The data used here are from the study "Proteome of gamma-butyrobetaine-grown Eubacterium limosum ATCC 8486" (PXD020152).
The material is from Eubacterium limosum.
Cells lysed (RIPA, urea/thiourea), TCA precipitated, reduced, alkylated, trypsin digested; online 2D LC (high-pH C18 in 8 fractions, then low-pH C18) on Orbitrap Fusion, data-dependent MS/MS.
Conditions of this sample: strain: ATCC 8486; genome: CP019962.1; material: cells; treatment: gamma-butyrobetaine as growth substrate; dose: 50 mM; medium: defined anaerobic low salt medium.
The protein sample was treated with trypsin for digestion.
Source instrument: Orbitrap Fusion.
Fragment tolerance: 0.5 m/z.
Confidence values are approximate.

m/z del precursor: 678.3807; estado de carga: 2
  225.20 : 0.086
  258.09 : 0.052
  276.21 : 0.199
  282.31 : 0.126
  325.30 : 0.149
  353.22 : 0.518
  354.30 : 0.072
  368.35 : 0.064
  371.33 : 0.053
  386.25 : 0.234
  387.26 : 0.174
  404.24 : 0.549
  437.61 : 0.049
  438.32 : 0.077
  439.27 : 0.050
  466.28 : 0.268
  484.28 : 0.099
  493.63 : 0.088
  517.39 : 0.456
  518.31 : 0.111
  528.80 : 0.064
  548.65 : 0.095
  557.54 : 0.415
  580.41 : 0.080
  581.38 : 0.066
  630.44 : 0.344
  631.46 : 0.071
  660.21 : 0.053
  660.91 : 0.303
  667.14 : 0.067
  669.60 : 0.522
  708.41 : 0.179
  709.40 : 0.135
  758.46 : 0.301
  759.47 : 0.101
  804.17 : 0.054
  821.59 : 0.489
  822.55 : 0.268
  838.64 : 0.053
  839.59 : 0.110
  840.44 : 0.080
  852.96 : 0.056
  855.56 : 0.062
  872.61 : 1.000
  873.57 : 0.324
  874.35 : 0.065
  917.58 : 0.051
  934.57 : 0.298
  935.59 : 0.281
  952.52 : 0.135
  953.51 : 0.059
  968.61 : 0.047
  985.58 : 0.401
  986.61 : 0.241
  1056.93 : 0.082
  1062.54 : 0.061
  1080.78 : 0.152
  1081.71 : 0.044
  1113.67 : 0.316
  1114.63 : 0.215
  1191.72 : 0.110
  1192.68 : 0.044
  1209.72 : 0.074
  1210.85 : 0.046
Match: EIGALNQLLQEK, confident, 99%
Modified residues: none
Elemental formula: C59H102N16O20
Calculated monoisotopic mass: 1354.7456 Da
Precursor mass error: +0.9 ppm
Explained intensity: 81%
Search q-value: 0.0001
Neutral mass: 1354.747 Da
Residues the ladder does not order: E1-I2, E11-K12
Ion assignments:
  225.20 b2-H2O+
  276.21 y2+
  282.31 b3-H2O+
  353.22 b4-H2O+
  354.30 b4-H2O+ M+1
  371.33 b4+
  386.25 y3-H2O+
  404.24 y3+
  466.28 b5-H2O+
  484.28 b5+
  493.63 y8++
  517.39 y4+
  518.31 y4+ M+1
  528.80 y9++
  557.54 y10++
  580.41 b6-H2O+
  630.44 y5+
  631.46 y5+ M+1
  669.60 precursor-H2O++
  708.41 b7-H2O+
  758.46 y6+
  759.47 y6+ M+1
  821.59 b8-H2O+
  822.55 b8-H2O+ M+1
  839.59 b8+
  855.56 y7-NH3+
  872.61 y7+
  873.57 y7+ M+1
  934.57 b9-H2O+
  952.52 b9+
  953.51 b9+ M+1
  968.61 y8-NH3+
  985.58 y8+
  986.61 y8+ M+1
  1062.54 b10-H2O+
  1080.78 b10+
  1081.71 b10+ M+1
  1113.67 y10+
  1114.63 y10+ M+1
  1191.72 b11-H2O+